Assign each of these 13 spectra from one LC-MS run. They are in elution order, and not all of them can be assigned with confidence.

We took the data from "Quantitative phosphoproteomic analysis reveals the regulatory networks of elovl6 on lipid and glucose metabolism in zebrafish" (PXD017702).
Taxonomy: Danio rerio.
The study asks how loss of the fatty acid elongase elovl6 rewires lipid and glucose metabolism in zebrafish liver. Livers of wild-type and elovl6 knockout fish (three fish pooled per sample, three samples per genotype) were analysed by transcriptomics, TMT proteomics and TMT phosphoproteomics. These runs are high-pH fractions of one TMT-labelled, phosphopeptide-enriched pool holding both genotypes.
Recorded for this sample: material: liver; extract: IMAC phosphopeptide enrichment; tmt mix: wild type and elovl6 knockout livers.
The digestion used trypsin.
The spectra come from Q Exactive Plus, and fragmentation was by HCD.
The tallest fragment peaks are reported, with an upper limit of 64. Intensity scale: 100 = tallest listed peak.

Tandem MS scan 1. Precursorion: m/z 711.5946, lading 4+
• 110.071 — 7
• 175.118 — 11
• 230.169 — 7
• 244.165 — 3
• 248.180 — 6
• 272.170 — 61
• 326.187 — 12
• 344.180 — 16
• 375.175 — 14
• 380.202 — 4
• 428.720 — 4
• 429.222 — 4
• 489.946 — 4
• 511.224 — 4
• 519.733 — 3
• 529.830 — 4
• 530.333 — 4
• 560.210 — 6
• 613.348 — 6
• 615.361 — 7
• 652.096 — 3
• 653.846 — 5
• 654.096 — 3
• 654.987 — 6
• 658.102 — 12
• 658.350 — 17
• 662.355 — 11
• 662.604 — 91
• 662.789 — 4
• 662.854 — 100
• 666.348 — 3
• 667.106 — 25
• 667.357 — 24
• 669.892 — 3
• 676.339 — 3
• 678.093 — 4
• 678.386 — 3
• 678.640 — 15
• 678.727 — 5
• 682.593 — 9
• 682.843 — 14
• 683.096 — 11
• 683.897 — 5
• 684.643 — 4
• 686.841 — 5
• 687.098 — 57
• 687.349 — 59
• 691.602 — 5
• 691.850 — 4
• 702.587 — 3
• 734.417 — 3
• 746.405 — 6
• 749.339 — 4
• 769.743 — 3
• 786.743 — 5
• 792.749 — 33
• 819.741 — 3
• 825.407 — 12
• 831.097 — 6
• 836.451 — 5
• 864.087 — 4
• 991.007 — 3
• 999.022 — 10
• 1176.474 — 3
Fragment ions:
110.071: imm(H)
175.118: y1
230.169: whole tag
272.170: y2
326.187: y6-H3PO4++
375.175: y6++
489.946: b10+++
529.830: b6++
530.333: b6++ M+1
615.361: b8++
683.897: b9++
687.098: prec-H3PO4++++
687.349: prec-H3PO4++++ M+1
734.417: b10++
749.339: y6
999.022: b16-H3PO4++
First choice: (tmt)-SVGK(tmt)VEGNHTSGSTQS(ph)PGRS(ph)PR (80%) / another sequence or form (20%)

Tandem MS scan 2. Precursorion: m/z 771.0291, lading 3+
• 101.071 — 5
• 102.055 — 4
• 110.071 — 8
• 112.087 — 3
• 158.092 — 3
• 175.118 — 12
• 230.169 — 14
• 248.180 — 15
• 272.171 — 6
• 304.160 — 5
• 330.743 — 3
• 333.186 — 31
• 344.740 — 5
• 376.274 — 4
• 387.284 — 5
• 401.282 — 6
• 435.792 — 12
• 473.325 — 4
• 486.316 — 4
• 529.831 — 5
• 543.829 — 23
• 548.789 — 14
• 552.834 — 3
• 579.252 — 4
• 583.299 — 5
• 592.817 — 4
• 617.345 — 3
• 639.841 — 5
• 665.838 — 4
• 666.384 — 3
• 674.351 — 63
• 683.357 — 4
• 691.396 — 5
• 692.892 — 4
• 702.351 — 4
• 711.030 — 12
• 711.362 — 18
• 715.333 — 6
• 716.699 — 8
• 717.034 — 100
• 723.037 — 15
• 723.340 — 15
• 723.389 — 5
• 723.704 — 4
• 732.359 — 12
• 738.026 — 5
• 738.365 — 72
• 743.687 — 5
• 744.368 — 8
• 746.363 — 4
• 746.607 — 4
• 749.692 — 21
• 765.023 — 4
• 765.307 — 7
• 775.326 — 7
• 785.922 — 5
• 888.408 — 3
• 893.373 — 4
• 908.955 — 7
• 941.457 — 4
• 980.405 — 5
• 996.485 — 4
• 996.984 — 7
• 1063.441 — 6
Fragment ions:
101.071: imm(Q)
102.055: imm(E)
112.087: imm(R-NH3)
158.092: y1-NH3
175.118: y1
230.169: whole tag
333.186: y3
344.740: b2++
401.282: b3++
435.792: b4-H3PO4++
486.316: b5-H3PO4++
543.829: b6-H3PO4++
579.252: y5
592.817: b6++
617.345: b7-H3PO4++
738.365: prec-H3PO4+++
749.692: prec-CH4SO+++
765.023: prec-H2O+++
893.373: y8
980.405: y9
1063.441: y10-CH4SO
First choice: (tmt)-K(tmt)TLS(ph)TDM(ox)SQGEMDTGR (95%) / (tmt)-K(tmt)TLST(ph)DM(ox)SQGEMDTGR (5%)
The peaks do not settle the modification site.

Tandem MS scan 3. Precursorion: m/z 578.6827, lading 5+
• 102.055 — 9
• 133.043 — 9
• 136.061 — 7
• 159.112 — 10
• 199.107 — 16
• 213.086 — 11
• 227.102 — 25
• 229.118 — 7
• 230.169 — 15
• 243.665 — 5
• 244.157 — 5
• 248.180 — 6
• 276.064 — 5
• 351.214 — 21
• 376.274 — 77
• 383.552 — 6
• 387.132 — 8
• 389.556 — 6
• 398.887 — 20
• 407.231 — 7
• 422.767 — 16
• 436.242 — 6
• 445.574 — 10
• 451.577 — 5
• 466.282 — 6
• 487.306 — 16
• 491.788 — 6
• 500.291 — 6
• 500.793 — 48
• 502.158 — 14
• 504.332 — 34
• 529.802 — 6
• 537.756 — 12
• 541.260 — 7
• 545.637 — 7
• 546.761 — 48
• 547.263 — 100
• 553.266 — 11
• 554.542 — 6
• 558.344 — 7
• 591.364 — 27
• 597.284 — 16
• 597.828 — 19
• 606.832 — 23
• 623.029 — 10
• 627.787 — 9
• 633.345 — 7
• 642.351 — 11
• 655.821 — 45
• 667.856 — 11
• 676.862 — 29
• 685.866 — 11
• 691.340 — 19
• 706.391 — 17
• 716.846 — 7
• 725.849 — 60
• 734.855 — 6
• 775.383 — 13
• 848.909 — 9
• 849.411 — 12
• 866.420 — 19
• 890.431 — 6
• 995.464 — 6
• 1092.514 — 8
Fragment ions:
102.055: imm(E)
133.043: imm(C(cam))
199.107: internal-TP
213.086: internal-PD
227.102: internal-PE
229.118: internal-VE
230.169: whole tag
244.157: y2-NH3++
276.064: internal-C(cam)D
376.274: y1
387.132: internal-PEC(cam)
422.767: b3++
466.282: b4++
487.306: y2-NH3
500.793: b5-H3PO4++
502.158: internal-PEC(cam)D
504.332: y2
537.756: y7-H2O++
546.761: y7++
591.364: y3
597.284: y8++
606.832: b7-H3PO4++
642.351: b8-H3PO4++
655.821: b7++
685.866: b9-H3PO4++
691.340: b8++
706.391: y4
725.849: b9-H2O++
734.855: b9++
775.383: b10-H2O++
848.909: b11++
849.411: b11++ M+1
866.420: y5
890.431: b12-H2O++
995.464: y6
1092.514: y7
First choice: (tmt)-K(tmt)QESS(ph)PDASVETPEC(cam)DSQK(tmt) (95%)

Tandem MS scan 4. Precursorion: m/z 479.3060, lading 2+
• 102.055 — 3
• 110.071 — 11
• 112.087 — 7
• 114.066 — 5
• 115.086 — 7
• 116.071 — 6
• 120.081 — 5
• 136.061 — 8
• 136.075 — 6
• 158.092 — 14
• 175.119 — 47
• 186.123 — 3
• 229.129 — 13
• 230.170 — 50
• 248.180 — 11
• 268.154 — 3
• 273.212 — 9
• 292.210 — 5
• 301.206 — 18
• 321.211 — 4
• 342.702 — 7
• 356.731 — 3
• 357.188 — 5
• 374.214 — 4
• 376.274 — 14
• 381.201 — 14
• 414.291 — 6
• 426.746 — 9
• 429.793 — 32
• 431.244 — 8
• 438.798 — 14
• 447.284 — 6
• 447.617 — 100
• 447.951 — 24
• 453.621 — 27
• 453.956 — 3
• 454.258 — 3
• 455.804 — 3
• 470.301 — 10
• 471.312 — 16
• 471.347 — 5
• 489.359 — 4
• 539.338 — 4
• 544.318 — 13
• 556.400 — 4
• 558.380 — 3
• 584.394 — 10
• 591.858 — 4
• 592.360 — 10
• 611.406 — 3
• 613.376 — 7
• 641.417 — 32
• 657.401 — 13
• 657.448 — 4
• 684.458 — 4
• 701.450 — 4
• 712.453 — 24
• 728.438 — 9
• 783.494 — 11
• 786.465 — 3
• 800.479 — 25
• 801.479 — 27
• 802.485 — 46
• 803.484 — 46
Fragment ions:
112.087: imm(R-NH3)
158.092: y1-NH3
175.119: y1
229.129: y2-NH3
230.170: whole tag
273.212: a1
301.206: b1
357.188: y4-NH3
374.214: y4
414.291: b2
470.301: prec-H2O++
471.312: b3
544.318: y6
556.400: a4
584.394: b4
641.417: b5
657.401: y7
684.458: a6
712.453: b6
783.494: b7
First choice: (tmt)-ALGIGAAR (99%)

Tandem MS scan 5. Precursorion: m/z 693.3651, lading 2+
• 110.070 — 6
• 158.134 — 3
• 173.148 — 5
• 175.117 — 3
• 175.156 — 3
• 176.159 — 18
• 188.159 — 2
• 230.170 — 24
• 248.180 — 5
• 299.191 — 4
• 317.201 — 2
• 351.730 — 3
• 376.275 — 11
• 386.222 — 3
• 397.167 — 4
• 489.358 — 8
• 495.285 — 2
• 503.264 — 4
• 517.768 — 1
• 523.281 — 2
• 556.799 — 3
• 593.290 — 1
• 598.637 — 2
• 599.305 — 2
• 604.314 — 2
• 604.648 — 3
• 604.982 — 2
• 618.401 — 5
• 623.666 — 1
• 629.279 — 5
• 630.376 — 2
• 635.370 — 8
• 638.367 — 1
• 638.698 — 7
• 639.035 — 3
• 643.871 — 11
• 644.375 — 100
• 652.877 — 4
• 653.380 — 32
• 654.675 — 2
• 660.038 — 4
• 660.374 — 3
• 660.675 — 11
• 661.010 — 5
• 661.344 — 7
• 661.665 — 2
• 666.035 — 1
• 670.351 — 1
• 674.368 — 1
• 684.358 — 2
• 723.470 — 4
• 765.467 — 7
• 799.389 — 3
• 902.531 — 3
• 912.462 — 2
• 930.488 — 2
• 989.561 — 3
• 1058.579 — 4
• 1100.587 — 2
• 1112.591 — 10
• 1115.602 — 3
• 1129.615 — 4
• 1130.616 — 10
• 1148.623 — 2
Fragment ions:
110.070: imm(H)
230.170: whole tag
376.275: y1
386.222: b2-H3PO4
397.167: b1
489.358: y2
495.285: y6++
523.281: b3-H3PO4
618.401: y3
644.375: prec-H3PO4++
670.351: b4-H3PO4
684.358: prec-H2O++
765.467: y4
799.389: b5-H3PO4
902.531: y5
989.561: y6
First choice: (tmt)-S(ph)SHFELK(tmt) (98%)

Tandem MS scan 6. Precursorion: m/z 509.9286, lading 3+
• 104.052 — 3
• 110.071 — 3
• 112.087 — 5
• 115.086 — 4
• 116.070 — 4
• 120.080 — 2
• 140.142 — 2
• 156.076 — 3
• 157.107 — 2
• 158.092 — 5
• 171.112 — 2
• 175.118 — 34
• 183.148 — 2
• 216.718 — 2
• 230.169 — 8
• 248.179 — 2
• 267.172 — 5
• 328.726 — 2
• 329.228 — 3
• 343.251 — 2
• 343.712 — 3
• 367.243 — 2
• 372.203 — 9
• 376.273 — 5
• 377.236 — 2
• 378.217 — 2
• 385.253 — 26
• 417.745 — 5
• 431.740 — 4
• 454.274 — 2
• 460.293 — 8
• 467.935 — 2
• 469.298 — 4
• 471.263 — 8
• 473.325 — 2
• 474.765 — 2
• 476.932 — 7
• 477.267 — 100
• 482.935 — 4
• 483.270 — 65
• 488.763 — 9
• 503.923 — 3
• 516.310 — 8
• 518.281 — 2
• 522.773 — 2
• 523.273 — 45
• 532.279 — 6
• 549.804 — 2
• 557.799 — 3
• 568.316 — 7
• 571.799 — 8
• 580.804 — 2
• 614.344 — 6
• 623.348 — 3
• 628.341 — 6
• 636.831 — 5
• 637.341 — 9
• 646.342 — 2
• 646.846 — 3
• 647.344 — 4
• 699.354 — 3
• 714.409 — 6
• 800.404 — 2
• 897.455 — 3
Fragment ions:
104.052: imm(M)
112.087: imm(R-NH3)
120.080: imm(F)
157.107: y1-H2O
158.092: y1-NH3
175.118: y1
230.169: whole tag
267.172: b2++
367.243: y3-H2O
377.236: b1
385.253: y3
431.740: b5++
454.274: y4-H3PO4
477.267: prec-H3PO4+++
488.763: b6++
503.923: prec-H2O+++
516.310: b2-NH3
523.273: b7-H3PO4++
568.316: y5-H3PO4
571.799: b8-H3PO4++
628.341: b9-H3PO4++
699.354: y6-H3PO4
714.409: b4-NH3
800.404: y7-H3PO4
897.455: y8-H3PO4
First choice: (tmt)-FRPTMNS(ph)PLR (99%)

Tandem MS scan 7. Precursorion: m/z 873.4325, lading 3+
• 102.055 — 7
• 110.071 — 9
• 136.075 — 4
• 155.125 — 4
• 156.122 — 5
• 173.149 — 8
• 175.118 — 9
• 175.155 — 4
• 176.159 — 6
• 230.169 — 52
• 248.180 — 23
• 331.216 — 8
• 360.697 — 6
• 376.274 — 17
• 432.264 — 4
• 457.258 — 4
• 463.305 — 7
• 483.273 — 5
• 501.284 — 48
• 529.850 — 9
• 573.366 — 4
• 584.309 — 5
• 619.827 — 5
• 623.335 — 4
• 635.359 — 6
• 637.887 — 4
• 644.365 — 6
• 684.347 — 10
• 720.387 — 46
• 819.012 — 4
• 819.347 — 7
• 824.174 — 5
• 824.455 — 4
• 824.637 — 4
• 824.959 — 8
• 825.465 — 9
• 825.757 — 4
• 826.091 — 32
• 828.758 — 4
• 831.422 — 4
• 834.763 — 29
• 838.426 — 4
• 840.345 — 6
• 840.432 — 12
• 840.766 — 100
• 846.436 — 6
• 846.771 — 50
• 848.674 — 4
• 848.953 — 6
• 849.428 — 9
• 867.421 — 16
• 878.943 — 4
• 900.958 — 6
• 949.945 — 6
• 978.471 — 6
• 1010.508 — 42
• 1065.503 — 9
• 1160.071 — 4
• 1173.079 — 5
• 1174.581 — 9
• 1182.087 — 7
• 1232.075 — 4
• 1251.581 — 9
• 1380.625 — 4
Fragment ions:
102.055: imm(E)
230.169: whole tag
331.216: b1
360.697: y4++
376.274: y1
432.264: b2
463.305: y2
501.284: b3-H3PO4
584.309: b6++
619.827: b7++
623.335: y3
635.359: b8-H3PO4++
684.347: b8++
720.387: y4
831.422: y5-H2O
840.766: prec-H3PO4+++
849.428: y5
867.421: prec-H2O+++
900.958: b12-H3PO4++
949.945: b12++
978.471: y6
1010.508: y13++
1065.503: y7
1251.581: y8
1380.625: y9
First choice: (tmt)-TTS(ph)PNK(tmt)AEWSEEPC(cam)SK(tmt) (99%)

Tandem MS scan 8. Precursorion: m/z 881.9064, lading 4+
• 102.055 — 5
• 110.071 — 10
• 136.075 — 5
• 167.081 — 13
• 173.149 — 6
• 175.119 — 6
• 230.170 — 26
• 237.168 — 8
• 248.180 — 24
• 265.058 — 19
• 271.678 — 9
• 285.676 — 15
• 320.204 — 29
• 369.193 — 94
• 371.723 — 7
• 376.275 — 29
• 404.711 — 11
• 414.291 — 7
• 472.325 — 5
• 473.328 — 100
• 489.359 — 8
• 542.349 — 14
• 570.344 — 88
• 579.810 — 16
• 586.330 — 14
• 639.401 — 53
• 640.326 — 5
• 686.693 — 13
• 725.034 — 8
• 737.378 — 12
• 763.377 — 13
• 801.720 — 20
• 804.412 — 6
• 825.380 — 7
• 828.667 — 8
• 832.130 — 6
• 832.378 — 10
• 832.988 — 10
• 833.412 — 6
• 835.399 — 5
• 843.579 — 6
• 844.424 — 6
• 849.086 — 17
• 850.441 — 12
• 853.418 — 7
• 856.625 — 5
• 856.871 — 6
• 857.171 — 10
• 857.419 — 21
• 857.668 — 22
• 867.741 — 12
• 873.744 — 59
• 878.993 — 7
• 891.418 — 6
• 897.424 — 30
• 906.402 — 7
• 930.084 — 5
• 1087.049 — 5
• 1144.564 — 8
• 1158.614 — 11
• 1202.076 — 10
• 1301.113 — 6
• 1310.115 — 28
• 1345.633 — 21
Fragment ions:
102.055: imm(E)
230.170: whole tag
237.168: y2++
265.058: internal-PS(ph)
271.678: y3-H3PO4++
320.204: y4-H3PO4++
369.193: y4++
371.723: b4++
376.275: y1
404.711: y5++
473.328: y2
542.349: y3-H3PO4
579.810: b8++
639.401: y4-H3PO4
640.326: y3
737.378: y4
857.419: prec-H3PO4++++
857.668: prec-H3PO4++++ M+1
878.993: b12-H3PO4++
906.402: b20+++
930.084: b21+++
1087.049: b16-H3PO4++
1144.564: b17-H3PO4++
1158.614: b8
1202.076: b18-H3PO4++
1310.115: b20-H3PO4++
1345.633: b21-H3PO4++
First choice: (tmt)-VRQEGMLDK(tmt)TAS(ph)GEDDDDTDAPS(ph)PK(tmt) (65%) / (tmt)-VRQEGMLDK(tmt)T(ph)ASGEDDDDTDAPS(ph)PK(tmt) (20%)
The peaks do not settle the modification site.

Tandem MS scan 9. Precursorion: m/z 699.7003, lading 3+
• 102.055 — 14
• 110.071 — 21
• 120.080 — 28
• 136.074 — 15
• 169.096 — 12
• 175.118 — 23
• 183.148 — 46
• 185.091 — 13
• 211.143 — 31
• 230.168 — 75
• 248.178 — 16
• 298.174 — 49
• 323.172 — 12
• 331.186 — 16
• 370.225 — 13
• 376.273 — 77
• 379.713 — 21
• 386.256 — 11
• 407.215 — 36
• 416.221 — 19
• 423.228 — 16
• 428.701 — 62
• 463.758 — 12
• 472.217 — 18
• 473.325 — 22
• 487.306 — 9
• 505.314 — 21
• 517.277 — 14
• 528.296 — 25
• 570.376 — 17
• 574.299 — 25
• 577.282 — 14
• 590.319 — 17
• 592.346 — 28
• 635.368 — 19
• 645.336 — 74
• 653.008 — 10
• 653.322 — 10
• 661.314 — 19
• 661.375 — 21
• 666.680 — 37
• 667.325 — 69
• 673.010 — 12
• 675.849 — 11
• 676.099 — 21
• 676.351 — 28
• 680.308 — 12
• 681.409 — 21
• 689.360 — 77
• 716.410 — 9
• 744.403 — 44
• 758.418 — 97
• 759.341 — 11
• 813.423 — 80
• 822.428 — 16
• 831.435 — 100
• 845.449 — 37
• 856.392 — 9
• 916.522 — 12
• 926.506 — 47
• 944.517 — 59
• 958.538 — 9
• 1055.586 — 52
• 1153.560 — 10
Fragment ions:
102.055: imm(E)
183.148: internal-LP-CO
185.091: internal-SP
211.143: internal-LP
230.168: whole tag
298.174: internal-SLP
331.186: y4-H3PO4++
370.225: b2-H2O
376.273: y1
379.713: y5-H3PO4++
423.228: y6-H3PO4++
428.701: y5++
472.217: y6++
487.306: y2-H2O
505.314: y2
517.277: b3
528.296: y8-H3PO4++
574.299: b4
577.282: y8++
592.346: y3
645.336: b5
716.410: a6
744.403: b6
758.418: y5-H3PO4
759.341: y4
813.423: b7-H2O
831.435: b7
845.449: y6-H3PO4
856.392: y5
916.522: a8
926.506: b8-H2O
944.517: b8
958.538: y7-H3PO4
1055.586: y8-H3PO4
1153.560: y8
First choice: (tmt)-SAEGAVSLPISPS(ph)SEK(tmt) (90%) / (tmt)-SAEGAVSLPISPSS(ph)EK(tmt) (5%)
The peaks do not settle the modification site.

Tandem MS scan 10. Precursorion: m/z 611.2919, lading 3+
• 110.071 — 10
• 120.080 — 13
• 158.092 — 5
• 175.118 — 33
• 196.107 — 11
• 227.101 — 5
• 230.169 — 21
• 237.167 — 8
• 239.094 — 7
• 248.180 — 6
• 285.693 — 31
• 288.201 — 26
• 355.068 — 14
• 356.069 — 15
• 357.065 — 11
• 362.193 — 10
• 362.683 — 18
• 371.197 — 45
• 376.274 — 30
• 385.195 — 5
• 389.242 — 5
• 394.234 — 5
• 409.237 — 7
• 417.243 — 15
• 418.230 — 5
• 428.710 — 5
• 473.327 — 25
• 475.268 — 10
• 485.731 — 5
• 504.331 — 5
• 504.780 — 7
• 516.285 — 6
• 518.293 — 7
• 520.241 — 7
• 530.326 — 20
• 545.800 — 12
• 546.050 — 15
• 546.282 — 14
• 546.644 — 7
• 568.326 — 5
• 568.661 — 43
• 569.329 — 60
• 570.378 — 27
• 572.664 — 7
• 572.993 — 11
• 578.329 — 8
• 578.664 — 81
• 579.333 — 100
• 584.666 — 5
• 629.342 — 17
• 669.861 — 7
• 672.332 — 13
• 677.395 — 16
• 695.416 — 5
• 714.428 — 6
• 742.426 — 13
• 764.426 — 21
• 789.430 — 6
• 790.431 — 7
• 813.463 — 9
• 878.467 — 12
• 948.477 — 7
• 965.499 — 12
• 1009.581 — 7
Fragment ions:
120.080: imm(F)
158.092: y1-NH3
175.118: y1
230.169: whole tag
288.201: y2
417.243: y3
418.230: b2
518.293: a3
530.326: y4
546.282: b3
672.332: b5-H3PO4
677.395: y5
764.426: y6
878.467: y7
948.477: y8-NH3
965.499: y8
First choice: (tmt)-MGQGS(ph)PSNSFIEIR (99%)

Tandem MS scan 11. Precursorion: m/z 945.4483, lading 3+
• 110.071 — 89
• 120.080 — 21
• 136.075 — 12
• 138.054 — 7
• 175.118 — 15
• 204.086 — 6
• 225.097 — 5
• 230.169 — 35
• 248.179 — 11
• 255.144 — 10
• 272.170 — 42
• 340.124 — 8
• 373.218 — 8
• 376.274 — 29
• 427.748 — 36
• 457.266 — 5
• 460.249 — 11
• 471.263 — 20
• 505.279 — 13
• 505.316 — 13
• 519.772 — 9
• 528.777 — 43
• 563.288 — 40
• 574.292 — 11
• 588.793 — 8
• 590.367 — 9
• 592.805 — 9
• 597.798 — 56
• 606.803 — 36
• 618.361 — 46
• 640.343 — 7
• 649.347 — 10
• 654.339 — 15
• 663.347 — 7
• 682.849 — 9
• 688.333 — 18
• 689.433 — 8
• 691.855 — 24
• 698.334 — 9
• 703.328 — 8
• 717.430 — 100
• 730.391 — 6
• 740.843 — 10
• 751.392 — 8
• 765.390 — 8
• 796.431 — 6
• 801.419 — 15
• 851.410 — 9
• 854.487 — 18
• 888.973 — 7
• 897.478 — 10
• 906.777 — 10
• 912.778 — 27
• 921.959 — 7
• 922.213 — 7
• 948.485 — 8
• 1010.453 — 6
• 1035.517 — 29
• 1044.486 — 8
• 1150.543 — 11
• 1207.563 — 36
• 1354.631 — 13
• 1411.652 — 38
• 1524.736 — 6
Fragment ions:
110.071: imm(H)
120.080: imm(F)
175.118: y1
225.097: internal-HS
230.169: whole tag
255.144: y2-NH3
272.170: y2
340.124: internal-HSD
373.218: y3
427.748: b6++
460.249: y4
471.263: b7++
505.279: b3
519.772: b8-H2O++
528.777: b8++
563.288: b9-H3PO4++
574.292: y5
590.367: a4
606.803: b10-H3PO4++
618.361: b4
663.347: b11-H3PO4++
688.333: y6
689.433: a5
691.855: b12-H3PO4++
703.328: b11-H2O++
717.430: b5
740.843: b12++
765.390: b13-H3PO4++
801.419: y7
851.410: b15-H3PO4++
854.487: b6
912.778: prec-H3PO4+++
948.485: y8
1010.453: y19-H3PO4++
1035.517: y9
1150.543: y10
1207.563: y11
1354.631: y12
1411.652: y13
1524.736: y14
First choice: (tmt)-TSSLVHSDS(ph)SLGFGDSFLNNSTPR (85%) / (tmt)-TSSLVHSDSS(ph)LGFGDSFLNNSTPR (10%)
The peaks do not settle the modification site.

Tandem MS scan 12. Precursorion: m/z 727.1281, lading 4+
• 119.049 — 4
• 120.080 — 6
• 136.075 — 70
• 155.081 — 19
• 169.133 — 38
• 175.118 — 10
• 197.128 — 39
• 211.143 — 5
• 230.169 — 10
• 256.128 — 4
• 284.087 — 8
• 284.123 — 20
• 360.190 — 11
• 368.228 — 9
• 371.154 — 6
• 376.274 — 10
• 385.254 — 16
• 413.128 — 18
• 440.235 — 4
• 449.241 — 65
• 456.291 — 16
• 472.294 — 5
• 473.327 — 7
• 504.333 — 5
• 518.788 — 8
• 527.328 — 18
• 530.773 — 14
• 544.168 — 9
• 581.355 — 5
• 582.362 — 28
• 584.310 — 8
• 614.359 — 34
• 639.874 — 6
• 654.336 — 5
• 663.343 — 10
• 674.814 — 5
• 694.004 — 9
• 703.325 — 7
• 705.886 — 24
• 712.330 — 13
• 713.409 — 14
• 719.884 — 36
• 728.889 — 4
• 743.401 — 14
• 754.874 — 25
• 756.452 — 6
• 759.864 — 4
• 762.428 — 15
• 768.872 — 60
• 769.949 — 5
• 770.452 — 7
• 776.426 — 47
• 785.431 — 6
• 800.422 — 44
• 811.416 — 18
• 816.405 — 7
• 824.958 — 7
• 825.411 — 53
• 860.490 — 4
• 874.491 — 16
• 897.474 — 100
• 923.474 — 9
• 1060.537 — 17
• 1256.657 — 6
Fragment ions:
136.075: imm(Y)
155.081: internal-PG
169.133: internal-PV-CO
175.118: y1
197.128: internal-PV
211.143: internal-IP
230.169: whole tag
284.123: internal-PGE
360.190: internal-PVY
368.228: y3-NH3
371.154: internal-PGES
385.254: y3
440.235: y9-H2O++
449.241: y9++
456.291: y4
472.294: b2
518.788: b7-H3PO4++
527.328: y5
530.773: y10++
584.310: b8-H3PO4++
614.359: y6
663.343: b10-H3PO4++
674.814: b9-H2O++
703.325: b10-H2O++
712.330: b10++
719.884: b11-H3PO4++
743.401: y7
756.452: b4
759.864: b11-H2O++
768.872: b11++
776.426: b12-H3PO4++
800.422: y8
816.405: b12-H2O++
824.958: b13-H3PO4++
825.411: b12++
874.491: b14-H3PO4++
897.474: y9
923.474: b14++
1060.537: y10
1256.657: y12
First choice: (tmt)-LEQRPNS(ph)MTGLIPVYPGESAAPIR (99%)

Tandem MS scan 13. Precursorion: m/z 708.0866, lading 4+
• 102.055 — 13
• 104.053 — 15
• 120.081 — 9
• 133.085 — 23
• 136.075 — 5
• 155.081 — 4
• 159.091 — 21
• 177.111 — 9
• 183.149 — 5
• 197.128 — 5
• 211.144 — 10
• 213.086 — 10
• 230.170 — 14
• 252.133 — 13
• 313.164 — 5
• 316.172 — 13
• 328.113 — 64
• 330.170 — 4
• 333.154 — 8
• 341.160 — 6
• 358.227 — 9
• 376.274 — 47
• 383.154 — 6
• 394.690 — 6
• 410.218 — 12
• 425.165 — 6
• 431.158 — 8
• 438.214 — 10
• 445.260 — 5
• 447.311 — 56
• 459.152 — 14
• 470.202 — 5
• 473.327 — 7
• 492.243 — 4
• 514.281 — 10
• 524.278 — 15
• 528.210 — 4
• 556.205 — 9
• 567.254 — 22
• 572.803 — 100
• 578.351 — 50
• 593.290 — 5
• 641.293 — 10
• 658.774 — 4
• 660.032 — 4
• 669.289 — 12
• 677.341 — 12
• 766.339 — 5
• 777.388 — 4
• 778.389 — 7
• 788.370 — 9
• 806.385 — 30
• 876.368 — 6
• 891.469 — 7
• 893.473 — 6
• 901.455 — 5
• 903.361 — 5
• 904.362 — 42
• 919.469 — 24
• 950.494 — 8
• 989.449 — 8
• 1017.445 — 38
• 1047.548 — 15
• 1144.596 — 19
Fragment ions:
102.055: imm(E)
104.053: imm(M)
136.075: imm(Y)
155.081: internal-PG
159.091: imm(W)
183.149: internal-IP-CO
211.144: internal-IP
213.086: internal-PD
230.170: whole tag
252.133: internal-PPG
328.113: internal-PDD
341.160: internal-PGW
358.227: b1
376.274: y1
438.214: internal-PPGW
445.260: b2
447.311: y2
459.152: internal-PDDM
470.202: internal-PGWE
514.281: b3-H3PO4
524.278: y7++
556.205: internal-PDDMP
567.254: internal-PPGWE
572.803: y8++
578.351: y3
669.289: internal-PDDMPL
677.341: b4-H3PO4
806.385: b5-H3PO4
876.368: a5
893.473: y5
904.362: b5
919.469: b6-H3PO4
950.494: y6
989.449: a6
1017.445: b6
1047.548: y7
1144.596: y8
First choice: (tmt)-QSS(ph)YEIPDDMPLPPGWEMAK(tmt) (95%) / (tmt)-QS(ph)SYEIPDDMPLPPGWEMAK(tmt) (5%)
The peaks do not settle the modification site.